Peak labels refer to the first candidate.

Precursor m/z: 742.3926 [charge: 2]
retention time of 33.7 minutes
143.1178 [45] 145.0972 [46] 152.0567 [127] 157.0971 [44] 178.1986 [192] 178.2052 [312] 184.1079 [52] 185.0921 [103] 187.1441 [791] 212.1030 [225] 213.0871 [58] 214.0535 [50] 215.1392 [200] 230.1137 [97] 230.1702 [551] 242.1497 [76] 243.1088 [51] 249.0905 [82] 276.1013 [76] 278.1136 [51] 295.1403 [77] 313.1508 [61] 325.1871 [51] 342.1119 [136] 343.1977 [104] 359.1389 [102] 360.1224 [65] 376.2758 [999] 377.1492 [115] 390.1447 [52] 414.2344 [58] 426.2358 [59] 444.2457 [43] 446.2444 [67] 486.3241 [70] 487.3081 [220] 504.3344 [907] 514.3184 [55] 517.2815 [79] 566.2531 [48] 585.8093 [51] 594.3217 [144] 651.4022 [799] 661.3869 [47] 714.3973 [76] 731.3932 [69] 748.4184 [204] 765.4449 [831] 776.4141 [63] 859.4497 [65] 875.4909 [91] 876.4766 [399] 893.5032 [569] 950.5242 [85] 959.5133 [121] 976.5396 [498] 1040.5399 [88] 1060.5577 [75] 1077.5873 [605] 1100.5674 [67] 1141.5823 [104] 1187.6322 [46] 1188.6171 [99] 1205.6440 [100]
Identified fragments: y1 = 376.2758; y2 = 504.3344; y3 = 651.4022; y4 = 765.4449; y5 = 893.5032; y6 = 1040.5399; y7 = 1141.5823; b2 = 215.1392; b3 = 343.1977; b4 = 444.2457; y2-H2O = 486.3241; y2-NH3 = 487.3081; y4-NH3 = 748.4184; y5-NH3 = 876.4766; y6-CH4SO = 976.5396; y7-CH4SO = 1077.5873; y8-CH4SO = 1205.6440; b3-H2O = 325.1871; b4-H2O = 426.2358; a2 = 187.1441; internal-QT-H2O = 212.1030; internal-QT = 230.1137; internal-LQ = 242.1497; internal-QN = 243.1088; internal-TM(ox) = 249.0905; internal-M(ox)Q = 276.1013; internal-QTM(ox)-H2O = 359.1389; internal-QTM(ox) = 377.1492; internal-M(ox)QN = 390.1447; intact tag = 230.1702
Call: TLQTM(ox)QNFQK(tmt) [near certain]
Mods: oxidation on M5 and a TMT 6/10/11-plex tag on K10 | Theoretical neutral mass: 1482.7704 Da | Mass error: +0.2 ppm | Matched intensity: 76% | Bond coverage: 8 of 9 | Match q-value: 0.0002 | Species: Mus musculus | Observed mass: 1482.771 Da | Order not fixed by the main ion series: T1-L2

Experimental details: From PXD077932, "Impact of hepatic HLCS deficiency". Sample species: Mus musculus. Sample conditions: run type: fraction series; material: liver; genotype: Hlcs floxed; time: 24 h fasted; tmt mix: eGFP-injected control and iCre-injected Hlcs liver knockout; fraction: 19. The protein sample was treated with trypsin for digestion. Instrument: Orbitrap Fusion Lumos; fragmentation: HCD.